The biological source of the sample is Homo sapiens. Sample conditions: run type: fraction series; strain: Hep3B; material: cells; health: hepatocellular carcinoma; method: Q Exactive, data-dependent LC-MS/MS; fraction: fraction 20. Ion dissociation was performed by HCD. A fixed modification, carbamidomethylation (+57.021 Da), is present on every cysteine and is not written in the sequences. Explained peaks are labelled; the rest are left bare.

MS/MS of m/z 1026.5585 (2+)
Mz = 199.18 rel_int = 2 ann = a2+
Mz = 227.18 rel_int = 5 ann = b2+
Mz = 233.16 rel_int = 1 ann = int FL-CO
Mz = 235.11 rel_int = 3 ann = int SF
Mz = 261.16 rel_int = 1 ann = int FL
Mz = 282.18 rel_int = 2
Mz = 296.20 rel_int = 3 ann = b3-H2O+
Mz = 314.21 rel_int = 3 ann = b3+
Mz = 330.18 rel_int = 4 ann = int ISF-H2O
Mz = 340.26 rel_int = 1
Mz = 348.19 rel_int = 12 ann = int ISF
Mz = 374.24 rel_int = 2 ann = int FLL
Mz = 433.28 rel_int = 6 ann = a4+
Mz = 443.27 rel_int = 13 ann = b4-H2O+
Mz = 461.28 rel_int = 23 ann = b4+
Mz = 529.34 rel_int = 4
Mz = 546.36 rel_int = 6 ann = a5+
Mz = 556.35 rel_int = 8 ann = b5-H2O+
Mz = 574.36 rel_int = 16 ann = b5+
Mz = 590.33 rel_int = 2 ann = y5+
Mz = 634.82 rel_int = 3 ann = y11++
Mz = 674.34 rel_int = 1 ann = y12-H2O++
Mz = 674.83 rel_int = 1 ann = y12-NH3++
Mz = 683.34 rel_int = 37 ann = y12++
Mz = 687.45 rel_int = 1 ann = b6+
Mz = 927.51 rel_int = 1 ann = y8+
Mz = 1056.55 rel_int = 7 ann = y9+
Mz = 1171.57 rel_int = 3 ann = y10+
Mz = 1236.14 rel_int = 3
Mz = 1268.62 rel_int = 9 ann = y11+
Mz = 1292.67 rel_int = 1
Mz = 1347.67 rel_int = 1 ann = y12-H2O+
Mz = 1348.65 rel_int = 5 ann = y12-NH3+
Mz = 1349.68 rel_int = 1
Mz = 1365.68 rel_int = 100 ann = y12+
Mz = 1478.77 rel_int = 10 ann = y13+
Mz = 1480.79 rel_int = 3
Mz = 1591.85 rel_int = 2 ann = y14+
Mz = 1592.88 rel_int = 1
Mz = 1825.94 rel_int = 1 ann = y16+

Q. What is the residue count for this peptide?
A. It contains 18 residues.

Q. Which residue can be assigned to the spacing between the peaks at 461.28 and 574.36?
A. The difference is 113.08, which corresponds to leucine or isoleucine (L/I), residue mass 113.08.

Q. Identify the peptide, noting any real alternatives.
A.
#1 IISFLLPPDESLHSLQSR (confidence 0.99)

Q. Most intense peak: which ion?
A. Peak m/z 1365.68 -> y12+: the last 12 residues (PPDESLHSLQSR), charge 1+.

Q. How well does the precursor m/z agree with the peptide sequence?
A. theoretical_mz=1026.5598; error=-1.3 ppm.